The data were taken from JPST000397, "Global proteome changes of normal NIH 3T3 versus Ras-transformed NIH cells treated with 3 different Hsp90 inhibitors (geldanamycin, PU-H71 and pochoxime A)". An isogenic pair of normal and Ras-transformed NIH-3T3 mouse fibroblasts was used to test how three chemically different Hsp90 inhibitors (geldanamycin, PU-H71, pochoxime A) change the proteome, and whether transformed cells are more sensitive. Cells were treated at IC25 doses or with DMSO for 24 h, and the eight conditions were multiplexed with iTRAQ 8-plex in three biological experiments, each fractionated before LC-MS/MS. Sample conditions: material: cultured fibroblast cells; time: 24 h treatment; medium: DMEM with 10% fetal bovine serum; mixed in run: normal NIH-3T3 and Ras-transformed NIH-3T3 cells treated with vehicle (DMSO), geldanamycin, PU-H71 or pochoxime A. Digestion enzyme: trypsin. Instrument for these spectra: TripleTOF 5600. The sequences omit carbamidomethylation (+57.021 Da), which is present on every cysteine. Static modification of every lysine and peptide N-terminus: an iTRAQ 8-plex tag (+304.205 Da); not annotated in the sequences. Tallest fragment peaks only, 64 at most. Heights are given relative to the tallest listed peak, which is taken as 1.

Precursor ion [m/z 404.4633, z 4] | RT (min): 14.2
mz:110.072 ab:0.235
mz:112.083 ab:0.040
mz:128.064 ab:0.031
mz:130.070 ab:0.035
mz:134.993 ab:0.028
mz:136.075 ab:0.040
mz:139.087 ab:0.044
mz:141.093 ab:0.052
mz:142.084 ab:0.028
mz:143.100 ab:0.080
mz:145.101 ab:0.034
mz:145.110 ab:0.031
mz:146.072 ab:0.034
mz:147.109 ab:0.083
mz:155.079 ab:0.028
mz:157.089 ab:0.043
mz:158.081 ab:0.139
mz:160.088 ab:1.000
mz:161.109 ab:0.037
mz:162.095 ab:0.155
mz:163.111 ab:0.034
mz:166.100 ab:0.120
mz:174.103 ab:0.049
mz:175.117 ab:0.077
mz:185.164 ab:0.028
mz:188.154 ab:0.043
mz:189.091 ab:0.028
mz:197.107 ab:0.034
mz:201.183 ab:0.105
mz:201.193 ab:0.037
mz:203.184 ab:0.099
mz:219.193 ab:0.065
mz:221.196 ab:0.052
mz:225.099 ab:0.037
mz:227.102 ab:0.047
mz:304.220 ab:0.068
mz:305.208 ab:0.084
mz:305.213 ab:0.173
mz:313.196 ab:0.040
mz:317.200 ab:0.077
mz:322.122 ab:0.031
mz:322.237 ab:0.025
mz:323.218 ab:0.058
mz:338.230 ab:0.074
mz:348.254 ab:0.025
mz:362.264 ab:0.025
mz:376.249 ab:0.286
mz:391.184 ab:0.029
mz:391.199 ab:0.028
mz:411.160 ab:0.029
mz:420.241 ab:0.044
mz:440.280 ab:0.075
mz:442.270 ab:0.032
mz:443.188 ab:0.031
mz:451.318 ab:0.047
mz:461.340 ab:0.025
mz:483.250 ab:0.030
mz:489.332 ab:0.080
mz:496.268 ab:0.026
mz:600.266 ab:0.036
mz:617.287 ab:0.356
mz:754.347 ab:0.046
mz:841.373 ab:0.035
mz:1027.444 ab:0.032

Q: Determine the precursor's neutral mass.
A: (m/z − 1.00728) × 4 = 1613.824 Da.

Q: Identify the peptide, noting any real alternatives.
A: ALVADSHPESER [secure, 99%]

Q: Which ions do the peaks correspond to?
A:
y5	617.287
b1	376.249
immonium H	110.072
intact tag	305.213
b2	489.332
y1	175.117
y6	754.347
y5-NH3	600.266
y7	841.373
y9	1027.444
internal ADSH	411.160
y3	391.199
a2	461.340
a1	348.254

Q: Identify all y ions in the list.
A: y1, y3, y5, y6, y7 and y9.

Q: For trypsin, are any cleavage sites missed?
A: No site was missed.

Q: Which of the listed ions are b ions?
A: b1 and b2.